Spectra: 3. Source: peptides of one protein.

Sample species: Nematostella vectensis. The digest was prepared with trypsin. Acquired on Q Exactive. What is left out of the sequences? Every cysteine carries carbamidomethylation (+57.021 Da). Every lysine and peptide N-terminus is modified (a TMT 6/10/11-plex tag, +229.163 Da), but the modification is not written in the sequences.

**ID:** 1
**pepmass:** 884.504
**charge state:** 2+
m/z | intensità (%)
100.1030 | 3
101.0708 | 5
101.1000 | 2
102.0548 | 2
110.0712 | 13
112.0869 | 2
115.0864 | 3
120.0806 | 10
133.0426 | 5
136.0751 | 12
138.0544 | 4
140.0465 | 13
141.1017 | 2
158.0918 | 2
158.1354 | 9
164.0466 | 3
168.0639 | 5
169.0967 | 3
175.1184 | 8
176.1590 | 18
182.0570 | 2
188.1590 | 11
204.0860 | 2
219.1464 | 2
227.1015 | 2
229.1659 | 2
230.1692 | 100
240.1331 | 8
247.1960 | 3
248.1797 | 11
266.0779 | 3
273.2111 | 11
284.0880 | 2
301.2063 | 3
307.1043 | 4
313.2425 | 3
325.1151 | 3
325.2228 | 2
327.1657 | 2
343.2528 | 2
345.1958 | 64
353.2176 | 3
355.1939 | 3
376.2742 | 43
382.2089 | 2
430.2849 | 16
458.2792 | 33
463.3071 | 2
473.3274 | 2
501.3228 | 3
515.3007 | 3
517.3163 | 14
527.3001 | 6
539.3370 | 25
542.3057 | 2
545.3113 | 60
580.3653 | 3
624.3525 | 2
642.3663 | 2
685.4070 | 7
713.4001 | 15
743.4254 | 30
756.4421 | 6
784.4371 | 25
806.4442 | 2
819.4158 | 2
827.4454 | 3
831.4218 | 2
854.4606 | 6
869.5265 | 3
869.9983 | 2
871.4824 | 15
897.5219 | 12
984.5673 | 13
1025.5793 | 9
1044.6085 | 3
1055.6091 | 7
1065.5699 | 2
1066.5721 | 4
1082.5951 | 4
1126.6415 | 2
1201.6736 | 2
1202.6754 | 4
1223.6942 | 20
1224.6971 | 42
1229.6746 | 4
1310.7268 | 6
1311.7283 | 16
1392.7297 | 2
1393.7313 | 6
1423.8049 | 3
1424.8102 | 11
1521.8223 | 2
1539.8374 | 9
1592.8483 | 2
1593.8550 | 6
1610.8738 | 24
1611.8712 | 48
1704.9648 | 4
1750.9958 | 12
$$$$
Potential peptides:
1) DLSPAALQGFYK (confident, 99%)
Fragment ions: 101.0708 = imm. Q; 120.0806 = imm. F; 136.0751 = imm. Y; 141.1017 = int PA-CO; 169.0967 = int PA; 230.1692 = intact tag; 240.1331 = int PAA; 327.1657 = int SPAA; 345.1958 = b1; 353.2176 = int PAAL; 376.2742 = y1; 430.2849 = a2; 458.2792 = b2; 517.3163 = a3; 527.3001 = b3-H2O; 539.3370 = y2; 545.3113 = b3; 624.3525 = b4-H2O; 642.3663 = b4; 685.4070 = a5; 713.4001 = b5; 743.4254 = y4; 756.4421 = a6; 784.4371 = b6; 854.4606 = y5-NH3; 869.5265 = a7; 871.4824 = y5; 897.5219 = b7; 984.5673 = y6; 1025.5793 = b8; 1055.6091 = y7; 1065.5699 = b9-NH3; 1082.5951 = b9; 1126.6415 = y8; 1201.6736 = a10; 1223.6942 = y9; 1229.6746 = b10; 1310.7268 = y10; 1392.7297 = b11; 1423.8049 = y11

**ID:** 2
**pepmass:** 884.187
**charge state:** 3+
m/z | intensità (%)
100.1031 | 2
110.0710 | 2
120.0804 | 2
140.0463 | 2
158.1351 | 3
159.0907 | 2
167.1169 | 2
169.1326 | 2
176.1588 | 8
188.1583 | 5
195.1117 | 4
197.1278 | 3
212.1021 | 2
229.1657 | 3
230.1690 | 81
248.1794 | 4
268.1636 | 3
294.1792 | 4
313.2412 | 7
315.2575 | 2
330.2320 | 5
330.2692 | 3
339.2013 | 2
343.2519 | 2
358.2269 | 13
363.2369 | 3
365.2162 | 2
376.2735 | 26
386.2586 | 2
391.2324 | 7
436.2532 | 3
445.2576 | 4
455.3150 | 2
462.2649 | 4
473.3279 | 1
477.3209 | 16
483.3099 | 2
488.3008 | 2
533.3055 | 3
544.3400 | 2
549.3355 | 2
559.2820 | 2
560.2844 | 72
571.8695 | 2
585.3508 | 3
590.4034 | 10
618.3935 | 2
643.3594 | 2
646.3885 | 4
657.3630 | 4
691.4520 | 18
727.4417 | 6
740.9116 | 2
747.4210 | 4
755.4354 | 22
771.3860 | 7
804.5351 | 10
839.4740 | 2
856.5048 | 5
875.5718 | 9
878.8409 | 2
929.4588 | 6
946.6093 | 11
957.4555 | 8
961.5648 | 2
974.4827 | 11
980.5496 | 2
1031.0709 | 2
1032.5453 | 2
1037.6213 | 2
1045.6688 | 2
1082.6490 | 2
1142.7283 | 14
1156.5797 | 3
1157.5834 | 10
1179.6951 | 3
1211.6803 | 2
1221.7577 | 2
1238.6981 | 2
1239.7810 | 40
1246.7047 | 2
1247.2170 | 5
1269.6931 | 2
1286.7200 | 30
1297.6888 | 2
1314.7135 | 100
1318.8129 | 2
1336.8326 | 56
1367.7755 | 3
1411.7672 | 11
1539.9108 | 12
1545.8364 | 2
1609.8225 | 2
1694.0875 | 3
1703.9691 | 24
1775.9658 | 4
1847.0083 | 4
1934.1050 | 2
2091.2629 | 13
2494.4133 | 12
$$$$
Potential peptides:
1) QSDPNWKPPPVAALTLTK (confident, 99%)
Fragment ions: 159.0907 = imm. W; 167.1169 = int PP-CO; 169.1326 = int PV-CO; 195.1117 = int PP; 197.1278 = int PV; 212.1021 = int PN; 230.1690 = intact tag; 268.1636 = int PVA; 294.1792 = int PPV; 330.2320 = a1; 339.2013 = int PVAA; 358.2269 = b1; 365.2162 = int PPVA; 376.2735 = y1; 391.2324 = int PPPV; 436.2532 = int PPVAA; 445.2576 = b2; 455.3150 = int KP; 462.2649 = int PPPVA; 477.3209 = y2; 533.3055 = int PPPVAA; 544.3400 = int WK; 549.3355 = int PPVAAL; 560.2844 = b3; 571.8695 = y9++; 590.4034 = y3; 691.4520 = y4; 755.4354 = int PNWK; 771.3860 = b5; 804.5351 = y5; 875.5718 = y6; 929.4588 = a6; 946.6093 = y7; 957.4555 = b6; 980.5496 = b14++; 1031.0709 = b15++; 1037.6213 = y15-NH3++; 1045.6688 = y8; 1142.7283 = y9; 1239.7810 = y10; 1286.7200 = a7; 1297.6888 = b7-NH3; 1314.7135 = b7; 1318.8129 = y11-H2O; 1336.8326 = y11; 1411.7672 = b8; 1694.0875 = y12; 1775.9658 = b12; 1847.0083 = b13; 2091.2629 = y15

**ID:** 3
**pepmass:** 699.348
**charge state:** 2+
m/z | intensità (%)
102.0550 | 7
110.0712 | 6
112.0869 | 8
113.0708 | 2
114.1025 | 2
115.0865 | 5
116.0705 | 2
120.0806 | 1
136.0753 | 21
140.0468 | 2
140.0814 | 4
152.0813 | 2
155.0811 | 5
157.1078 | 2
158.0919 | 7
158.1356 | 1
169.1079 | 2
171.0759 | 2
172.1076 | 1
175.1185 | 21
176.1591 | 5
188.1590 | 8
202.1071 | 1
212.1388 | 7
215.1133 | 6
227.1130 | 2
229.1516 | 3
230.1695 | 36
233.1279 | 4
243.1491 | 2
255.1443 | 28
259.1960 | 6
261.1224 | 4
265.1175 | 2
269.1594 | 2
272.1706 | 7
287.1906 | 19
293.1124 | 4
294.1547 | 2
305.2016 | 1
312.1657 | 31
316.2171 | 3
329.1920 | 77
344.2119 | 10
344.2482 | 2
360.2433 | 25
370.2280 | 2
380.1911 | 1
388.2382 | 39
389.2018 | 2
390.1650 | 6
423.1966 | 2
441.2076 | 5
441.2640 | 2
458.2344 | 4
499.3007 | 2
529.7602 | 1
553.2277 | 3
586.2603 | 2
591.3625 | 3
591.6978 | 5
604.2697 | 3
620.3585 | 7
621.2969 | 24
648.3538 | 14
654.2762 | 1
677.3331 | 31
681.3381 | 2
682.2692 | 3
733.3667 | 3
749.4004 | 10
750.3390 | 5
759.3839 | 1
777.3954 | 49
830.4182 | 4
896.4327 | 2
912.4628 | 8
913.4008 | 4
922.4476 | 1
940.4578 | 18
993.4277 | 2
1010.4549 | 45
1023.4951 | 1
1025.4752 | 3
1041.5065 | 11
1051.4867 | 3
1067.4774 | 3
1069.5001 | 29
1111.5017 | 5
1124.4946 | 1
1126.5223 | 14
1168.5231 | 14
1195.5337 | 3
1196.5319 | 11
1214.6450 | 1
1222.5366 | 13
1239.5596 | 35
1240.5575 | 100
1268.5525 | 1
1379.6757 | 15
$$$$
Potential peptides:
1) GTPYEYEGPR (confident, 99%)
Fragment ions: 102.0550 = imm. E; 112.0869 = imm. R-NH3; 136.0753 = imm. Y; 155.0811 = int GP; 157.1078 = y1-H2O; 158.0919 = y1-NH3; 175.1185 = y1; 230.1695 = intact tag; 233.1279 = int PY-CO; 255.1443 = y2-NH3; 259.1960 = a1; 261.1224 = int PY; 265.1175 = int YE-CO; 272.1706 = y2; 287.1906 = b1; 293.1124 = int YE; 312.1657 = y3-NH3; 329.1920 = y3; 360.2433 = a2; 370.2280 = b2-H2O; 388.2382 = b2; 390.1650 = int PYE; 441.2076 = y4-NH3; 458.2344 = y4; 553.2277 = int PYEY; 604.2697 = y5-NH3; 620.3585 = a4; 621.2969 = y5; 648.3538 = b4; 682.2692 = int PYEYE; 749.4004 = a5; 750.3390 = y6; 759.3839 = b5-H2O; 777.3954 = b5; 912.4628 = a6; 913.4008 = y7; 922.4476 = b6-H2O; 940.4578 = b6; 993.4277 = y8-NH3; 1010.4549 = y8; 1041.5065 = a7; 1051.4867 = b7-H2O; 1069.5001 = b7; 1111.5017 = y9; 1126.5223 = b8

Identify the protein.
Protein disulfide-isomerase (NEMVEDRAFT_v1g193399, A7STM8).

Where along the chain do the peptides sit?
GTPYEYEGPR (145-154), QSDPNWKPPPVAALTLTK (166-183), DLSPAALQGFYK (377-388).

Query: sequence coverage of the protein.
40 of 646 residues, which is 6%.